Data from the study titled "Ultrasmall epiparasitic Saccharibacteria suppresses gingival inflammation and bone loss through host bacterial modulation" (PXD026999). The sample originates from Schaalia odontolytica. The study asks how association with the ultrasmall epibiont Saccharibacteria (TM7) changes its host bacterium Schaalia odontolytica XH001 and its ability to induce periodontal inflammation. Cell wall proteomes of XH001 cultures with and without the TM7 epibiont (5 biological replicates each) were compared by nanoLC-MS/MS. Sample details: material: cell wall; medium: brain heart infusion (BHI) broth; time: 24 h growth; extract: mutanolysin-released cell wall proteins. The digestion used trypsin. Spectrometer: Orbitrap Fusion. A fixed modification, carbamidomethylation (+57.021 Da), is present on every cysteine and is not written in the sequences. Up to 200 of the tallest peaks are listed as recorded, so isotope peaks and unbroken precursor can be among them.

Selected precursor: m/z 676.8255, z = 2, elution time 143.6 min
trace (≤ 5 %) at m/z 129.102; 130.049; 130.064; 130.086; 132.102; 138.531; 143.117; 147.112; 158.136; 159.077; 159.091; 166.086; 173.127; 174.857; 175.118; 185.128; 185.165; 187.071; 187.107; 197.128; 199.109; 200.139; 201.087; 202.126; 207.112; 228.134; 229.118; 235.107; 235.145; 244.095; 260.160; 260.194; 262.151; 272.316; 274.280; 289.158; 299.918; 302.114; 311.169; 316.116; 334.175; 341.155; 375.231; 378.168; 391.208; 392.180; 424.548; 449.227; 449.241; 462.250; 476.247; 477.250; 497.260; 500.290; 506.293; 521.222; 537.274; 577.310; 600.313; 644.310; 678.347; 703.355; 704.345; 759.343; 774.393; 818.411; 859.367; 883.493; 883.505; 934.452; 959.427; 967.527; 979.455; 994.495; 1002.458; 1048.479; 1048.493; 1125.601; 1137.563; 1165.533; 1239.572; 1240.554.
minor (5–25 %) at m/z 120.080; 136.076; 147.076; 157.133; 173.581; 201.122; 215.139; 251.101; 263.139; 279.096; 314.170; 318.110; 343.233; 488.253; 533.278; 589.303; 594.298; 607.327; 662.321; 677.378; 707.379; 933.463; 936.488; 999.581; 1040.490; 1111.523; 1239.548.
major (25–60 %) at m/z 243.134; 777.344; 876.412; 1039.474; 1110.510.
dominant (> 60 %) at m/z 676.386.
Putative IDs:
1. LEAYVDEGPTMK 99%
Formula: C59H93N13O21S | Calculated monoisotopic mass: 1351.6330 Da | Cleavages seen: 9 of 11 | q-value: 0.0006 | Source protein: Large ribosomal subunit protein uL22 (rplV, A0A6N2SBE6) | Residues: 77-88 | Protein's organism: Schaalia odontolytica | Termini: one end was not made by the enzyme | Residues whose order the peaks leave open: P9-M11
Peak labels: 147.112 y1 | 476.247 y4 | 533.278 y5 | 662.321 y6 | 777.344 y7 | 876.412 y8 | 1039.474 y9 | 1110.510 y10 | 1239.548 y11 | 243.134 b2 | 314.170 b3 | 129.102 y1-H2O | 130.086 y1-NH3 | 644.310 y6-H2O | 215.139 a2 | 159.077 EG-CO internal | 187.071 EG internal | 199.109 PT internal | 201.087 EA internal | 207.112 AY-CO internal | 235.107 AY internal | 235.145 YV-CO internal | 263.139 YV internal | 334.175 AYV internal | 378.168 YVD internal | 136.076 immonium Y | 1240.554 y11 13C